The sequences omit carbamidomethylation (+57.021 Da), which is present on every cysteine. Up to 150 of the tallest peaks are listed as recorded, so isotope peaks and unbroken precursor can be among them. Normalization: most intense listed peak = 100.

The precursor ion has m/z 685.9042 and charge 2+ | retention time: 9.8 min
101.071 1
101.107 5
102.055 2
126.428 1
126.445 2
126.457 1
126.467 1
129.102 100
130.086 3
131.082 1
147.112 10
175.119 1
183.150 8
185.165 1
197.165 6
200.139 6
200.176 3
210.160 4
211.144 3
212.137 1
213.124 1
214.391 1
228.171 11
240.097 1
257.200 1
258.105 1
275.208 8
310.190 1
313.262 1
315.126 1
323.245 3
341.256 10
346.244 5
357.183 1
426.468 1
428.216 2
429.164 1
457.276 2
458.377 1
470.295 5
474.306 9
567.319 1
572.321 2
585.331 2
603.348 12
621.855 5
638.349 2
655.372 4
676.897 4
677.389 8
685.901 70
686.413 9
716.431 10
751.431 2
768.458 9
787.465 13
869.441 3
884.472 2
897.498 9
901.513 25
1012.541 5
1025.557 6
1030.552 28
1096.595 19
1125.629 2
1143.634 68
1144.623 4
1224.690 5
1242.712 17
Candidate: KVIENAIEQAKK
ID confidence: 0.99
Molecular formula: C60H107N17O19; Calculated mass: 1369.7929 Da; Mass error: +0.7 ppm; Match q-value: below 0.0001; From protein: K Homology domain-containing protein (SMACR_06322, A0A8S9A2Y0); Protein's organism: Sordaria macrospora; Order not fixed by the main ion series: none
Fragment assignments:
* 129.102 = y1-H2O
* 685.901 = p(2+)
* 1143.634 = y10
* 1030.552 = y9
* 901.513 = y8
* 1096.595 = b10
* 1242.712 = y11
* 787.465 = y7
* 603.348 = y5
* 228.171 = b2
* 147.112 = y1
* 716.431 = y6
* 341.256 = b3
* 768.458 = b7
* 897.498 = b8
* 474.306 = y4
* 677.389 = p-NH3(2+)
* 275.208 = y2
* 200.139 = internal AK
* 1025.557 = b9
* 346.244 = y3
* 101.107 = a1
* 470.295 = b4
* 1224.690 = b11
* 1012.541 = y9-H2O
* 621.855 = y11(2+)
* 676.897 = p-H2O(2+)
* 210.160 = b2-H2O
* 655.372 = b6
* 323.245 = b3-H2O
* 130.086 = y1-NH3
* 211.144 = b2-NH3
* 200.176 = a2
* 585.331 = y5-H2O
* 457.276 = y4-NH3
* 884.472 = y8-NH3
* 1125.629 = y10-H2O
* 572.321 = y10(2+)
* 638.349 = b6-NH3
* 428.216 = internal IENA
* 751.431 = b7-NH3
* 102.055 = immonium E
* 101.071 = immonium Q
* 567.319 = b5-NH3
* 313.262 = a3
* 240.097 = internal EQ-H2O
* 258.105 = internal EQ

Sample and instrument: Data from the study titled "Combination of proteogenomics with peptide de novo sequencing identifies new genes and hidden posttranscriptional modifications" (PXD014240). Species sampled: Sordaria macrospora. Sample conditions: strain: R19027 (wild type); genotype: wild type; genome: PRJNA391581; material: mycelium; time: 7 days; medium: BMM liquid medium; method: trypsin digestion, pH 8. For digestion, trypsin was used.